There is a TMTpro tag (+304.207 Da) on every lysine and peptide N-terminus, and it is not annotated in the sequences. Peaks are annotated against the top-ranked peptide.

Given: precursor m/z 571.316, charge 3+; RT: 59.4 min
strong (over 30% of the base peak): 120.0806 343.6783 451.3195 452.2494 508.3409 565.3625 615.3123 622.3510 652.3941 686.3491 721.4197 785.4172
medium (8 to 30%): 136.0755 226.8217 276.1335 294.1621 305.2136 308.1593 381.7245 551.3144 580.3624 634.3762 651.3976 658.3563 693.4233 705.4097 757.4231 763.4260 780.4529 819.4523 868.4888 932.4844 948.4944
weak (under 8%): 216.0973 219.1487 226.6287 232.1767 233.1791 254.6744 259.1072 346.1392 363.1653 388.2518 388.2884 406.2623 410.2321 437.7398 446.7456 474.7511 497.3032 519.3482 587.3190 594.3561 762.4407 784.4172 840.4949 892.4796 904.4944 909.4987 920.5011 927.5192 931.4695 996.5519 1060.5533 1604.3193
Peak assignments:
451.32,y1
508.34,y2
254.67,y2^2
565.36,y3
652.39,y4
780.45,y5
927.52,y6
452.25,b1
615.31,b2
686.35,b3
785.42,b4
932.48,b5
1060.55,b6
762.44,y5-H2O
763.43,y5-NH3
381.72,y5-H2O^2
551.31,b2-CH4SO
622.35,b3-CH4SO
721.42,b4-CH4SO
868.49,b5-CH4SO
996.55,b6-CH4SO
587.32,a2
658.36,a3
757.42,a4
904.49,a5
216.10,int. QS
276.13,int. FQ
363.17,int. FQS
120.08,imm F
136.08,imm Y
305.21,cleaved tag
Hits:
1) M(+15.99)YAVFQSGGK, almost certain
PTMs: oxidation on M1
Elemental formula: C65[13C]14H124N14[15N]4O21S
Matched intensity: 77%
Backbone bonds with an ion: 9 of 9
Observed mass: 1710.926 Da

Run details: The proteins were cleaved with trypsin. Run on Orbitrap Fusion Lumos.